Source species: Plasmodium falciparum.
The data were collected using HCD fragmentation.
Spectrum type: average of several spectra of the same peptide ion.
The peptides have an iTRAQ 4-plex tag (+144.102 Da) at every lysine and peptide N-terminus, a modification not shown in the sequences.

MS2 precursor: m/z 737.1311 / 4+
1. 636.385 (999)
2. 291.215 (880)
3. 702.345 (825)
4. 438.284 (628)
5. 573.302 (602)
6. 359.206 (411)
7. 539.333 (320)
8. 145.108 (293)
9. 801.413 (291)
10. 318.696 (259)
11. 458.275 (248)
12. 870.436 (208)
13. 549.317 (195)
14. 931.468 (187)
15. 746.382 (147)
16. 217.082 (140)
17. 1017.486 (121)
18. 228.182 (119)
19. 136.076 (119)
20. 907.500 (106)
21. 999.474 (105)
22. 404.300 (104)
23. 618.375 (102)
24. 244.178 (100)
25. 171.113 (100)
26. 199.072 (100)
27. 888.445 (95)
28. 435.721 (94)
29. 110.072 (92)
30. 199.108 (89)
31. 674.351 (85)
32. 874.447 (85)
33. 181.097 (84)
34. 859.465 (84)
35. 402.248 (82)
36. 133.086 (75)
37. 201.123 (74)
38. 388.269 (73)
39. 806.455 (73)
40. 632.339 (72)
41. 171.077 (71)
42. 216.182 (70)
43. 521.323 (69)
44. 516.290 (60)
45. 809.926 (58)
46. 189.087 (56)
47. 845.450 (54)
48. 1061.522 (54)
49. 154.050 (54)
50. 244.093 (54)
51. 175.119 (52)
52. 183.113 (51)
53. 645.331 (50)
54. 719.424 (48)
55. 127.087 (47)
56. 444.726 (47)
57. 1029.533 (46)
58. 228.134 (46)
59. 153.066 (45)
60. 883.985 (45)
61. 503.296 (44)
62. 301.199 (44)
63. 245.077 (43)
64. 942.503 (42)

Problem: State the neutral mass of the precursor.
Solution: Take the m/z, subtract 1.00728, multiply what remains by 4, and you get 2944.495 Da.

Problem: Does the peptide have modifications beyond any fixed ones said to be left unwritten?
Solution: Yes (oxidation on M18).

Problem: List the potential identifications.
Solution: VDVDEVSEVTEKENITSM[+15.9949]PTFK
Certainty: 0.99

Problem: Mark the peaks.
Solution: 636.385 y4 | 291.215 y1 | 702.345 b5 | 438.284 y2 | 573.302 b4 | 359.206 b2 | 539.333 y3 | 145.108 whole tag | 801.413 b6 | 318.696 y4^2 | 458.275 b3 | 931.468 b14^2 | 217.082 SE internal | 1017.486 b8 | 907.500 y7-CH4SO | 999.474 b8-H2O | 618.375 y4-H2O | 244.178 b1 | 171.113 PT-CO internal | 199.072 SE-H2O internal | 888.445 b7 | 199.108 PT internal | 674.351 a5 | 874.447 b13^2 | 181.097 PT-H2O internal | 402.248 EK internal | 201.123 VT internal | 806.455 y6-CH4SO | 632.339 TEKE internal | 171.077 TS-H2O internal | 216.182 a1 | 521.323 y3-H2O | 516.290 KEN internal | 809.926 b12^2 | 189.087 TS internal | 244.093 EN internal | 183.113 VT-H2O internal | 645.331 EKEN internal | 719.424 y5-CH4SO | 1029.533 y15^2 | 228.134 NI internal | 503.296 TEK internal | 245.077 DE internal

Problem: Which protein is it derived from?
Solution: Thioredoxin 1 (TRX1, Q7KQL8), residues 55 to 76.

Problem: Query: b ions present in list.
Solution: b1, b2, b3, b4, b5, b6, b7, b8, b12, b13 and b14.

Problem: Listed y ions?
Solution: y1, y2, y3, y4 and y15.

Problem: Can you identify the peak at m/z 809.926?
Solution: The ion at m/z 809.926 is b12^2, corresponding to the first 12 residues (VDVDEVSEVTEK), charge 2+.